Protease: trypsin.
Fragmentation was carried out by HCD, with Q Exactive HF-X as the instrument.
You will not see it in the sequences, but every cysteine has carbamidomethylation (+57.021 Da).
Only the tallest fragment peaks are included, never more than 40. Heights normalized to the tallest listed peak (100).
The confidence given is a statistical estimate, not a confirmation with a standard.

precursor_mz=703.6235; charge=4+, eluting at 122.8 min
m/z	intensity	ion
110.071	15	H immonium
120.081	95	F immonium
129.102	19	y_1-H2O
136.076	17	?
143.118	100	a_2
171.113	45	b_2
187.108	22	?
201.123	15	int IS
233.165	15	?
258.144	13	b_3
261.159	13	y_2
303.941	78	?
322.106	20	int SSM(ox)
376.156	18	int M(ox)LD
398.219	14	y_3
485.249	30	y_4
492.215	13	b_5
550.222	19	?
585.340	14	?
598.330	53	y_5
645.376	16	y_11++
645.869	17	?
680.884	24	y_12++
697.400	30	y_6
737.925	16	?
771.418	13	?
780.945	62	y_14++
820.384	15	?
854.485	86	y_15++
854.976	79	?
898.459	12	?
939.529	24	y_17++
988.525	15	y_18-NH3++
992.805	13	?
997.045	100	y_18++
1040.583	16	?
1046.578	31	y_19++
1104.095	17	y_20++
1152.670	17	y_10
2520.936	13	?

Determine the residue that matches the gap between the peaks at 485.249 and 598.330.
Measured gap 113.081 versus residue mass 113.084: a match to leucine or isoleucine (L/I).

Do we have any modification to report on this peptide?
Yes: oxidation on M5 and deamidation on N9.

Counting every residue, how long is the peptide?
Residue count: 26.

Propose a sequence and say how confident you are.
{"GISSM(ox)LDVN(deam)GLFSLAHITQLVLSHNK": "98%"}